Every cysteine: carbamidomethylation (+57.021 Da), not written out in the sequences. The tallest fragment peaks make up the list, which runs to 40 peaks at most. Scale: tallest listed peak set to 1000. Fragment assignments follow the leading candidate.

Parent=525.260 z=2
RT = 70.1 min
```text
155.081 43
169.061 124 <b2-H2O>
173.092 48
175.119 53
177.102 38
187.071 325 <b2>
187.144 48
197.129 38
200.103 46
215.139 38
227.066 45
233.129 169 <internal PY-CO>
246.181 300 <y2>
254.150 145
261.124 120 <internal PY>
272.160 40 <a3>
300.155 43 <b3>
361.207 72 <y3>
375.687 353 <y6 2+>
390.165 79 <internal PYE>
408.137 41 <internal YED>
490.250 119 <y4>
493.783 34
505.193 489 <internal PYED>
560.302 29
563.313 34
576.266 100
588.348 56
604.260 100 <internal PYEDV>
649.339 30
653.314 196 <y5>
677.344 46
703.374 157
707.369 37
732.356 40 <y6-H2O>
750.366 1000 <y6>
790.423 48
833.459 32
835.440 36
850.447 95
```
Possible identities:
1. EGIPYEDVK (confidence 99%)
Formula: C47H72N10O17
Explained intensity: 74%
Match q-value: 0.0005
Source protein: Uncharacterized protein aq_1800 (aq_1800, O67669)
Order taken from the database: E1-G2, V8-K9

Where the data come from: Sample organism: Aquifex aeolicus. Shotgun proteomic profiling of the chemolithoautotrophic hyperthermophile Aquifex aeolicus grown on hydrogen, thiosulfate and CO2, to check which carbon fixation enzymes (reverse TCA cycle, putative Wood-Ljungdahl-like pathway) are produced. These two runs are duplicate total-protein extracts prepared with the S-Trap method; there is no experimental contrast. Recorded for this sample: strain: VF5; material: cells; medium: SME mineral medium with thiosulfate under H2/CO2; time: late exponential phase; extract: total protein extract (5% SDS), S-Trap digestion. Digestion enzyme: trypsin. These are HCD spectra acquired on Q Exactive.